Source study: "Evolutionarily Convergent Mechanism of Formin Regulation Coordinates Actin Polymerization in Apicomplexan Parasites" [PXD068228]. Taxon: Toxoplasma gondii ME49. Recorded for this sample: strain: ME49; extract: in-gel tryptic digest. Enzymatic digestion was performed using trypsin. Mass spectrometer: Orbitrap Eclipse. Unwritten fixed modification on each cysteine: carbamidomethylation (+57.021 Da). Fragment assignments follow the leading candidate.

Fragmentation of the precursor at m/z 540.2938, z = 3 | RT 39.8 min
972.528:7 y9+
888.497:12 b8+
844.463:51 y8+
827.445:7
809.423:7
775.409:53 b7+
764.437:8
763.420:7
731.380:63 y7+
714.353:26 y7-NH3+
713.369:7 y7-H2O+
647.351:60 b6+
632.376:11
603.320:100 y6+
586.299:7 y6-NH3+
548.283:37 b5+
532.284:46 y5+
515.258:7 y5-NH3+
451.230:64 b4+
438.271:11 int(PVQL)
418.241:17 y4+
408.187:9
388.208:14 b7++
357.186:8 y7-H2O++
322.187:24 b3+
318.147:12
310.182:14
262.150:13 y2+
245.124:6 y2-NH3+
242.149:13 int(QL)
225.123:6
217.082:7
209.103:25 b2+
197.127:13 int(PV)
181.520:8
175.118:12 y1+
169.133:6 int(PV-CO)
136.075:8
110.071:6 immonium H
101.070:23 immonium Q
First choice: AHIEPVQLQANGVSR
Confidence: firm
Competing matches: none found
Mods: none | Chemical formula: C69H115N23O22 | Mass error: +0.5 ppm | Matched intensity: 88% | Organism: Toxoplasma gondii | Stretches of unproven order: A1-H2, G12-V13